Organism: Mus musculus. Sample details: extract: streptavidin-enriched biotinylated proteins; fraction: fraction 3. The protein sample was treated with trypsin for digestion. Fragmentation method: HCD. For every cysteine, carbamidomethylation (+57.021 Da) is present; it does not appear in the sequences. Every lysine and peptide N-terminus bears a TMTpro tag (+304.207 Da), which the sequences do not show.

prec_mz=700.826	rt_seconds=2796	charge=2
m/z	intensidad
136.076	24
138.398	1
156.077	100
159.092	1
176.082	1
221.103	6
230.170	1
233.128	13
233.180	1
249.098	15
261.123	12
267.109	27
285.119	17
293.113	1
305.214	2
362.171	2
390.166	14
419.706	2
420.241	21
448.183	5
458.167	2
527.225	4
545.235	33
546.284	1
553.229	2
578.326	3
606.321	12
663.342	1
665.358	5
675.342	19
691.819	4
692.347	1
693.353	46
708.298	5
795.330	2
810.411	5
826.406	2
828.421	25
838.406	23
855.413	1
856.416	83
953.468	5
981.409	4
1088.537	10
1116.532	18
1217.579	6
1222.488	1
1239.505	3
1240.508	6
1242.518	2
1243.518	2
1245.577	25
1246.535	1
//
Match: DWSYPYEH, 0.99
Chemical formula: C60[13C]7H86N12[15N]2O19 | Calculated monoisotopic mass: 1399.6369 Da | Share of listed intensity explained: 91% | Cleavages seen: 7 of 7 | Source protein: Atlastin-2 (Atl2, Q6PA06) | Protein positions: 245-252 | Observed mass: 1399.637 Da | Cleavage: one end was not made by the enzyme | Order taken from the database: none
Peaks accounted for: 136.076: immonium Y, 156.077: y(1), 159.092: immonium W, 233.128: internal-YP-28, 261.123: internal-YP, 267.109: y(2)-18, 285.119: y(2), 293.113: internal-YE, 305.214: cleaved tag, 390.166: internal-PYE, 420.241: b(1), 448.183: y(3), 527.225: y(4)-18, 545.235: y(4), 553.229: internal-YPYE, 578.326: a(2), 606.321: b(2), 665.358: a(3), 675.342: b(3)-18, 691.819: p-18^2, 693.353: b(3), 708.298: y(5), 795.330: y(6), 828.421: a(4), 838.406: b(4)-18, 856.416: b(4), 953.468: b(5), 981.409: y(7), 1088.537: a(6), 1116.532: b(6), 1217.579: a(7), 1245.577: b(7)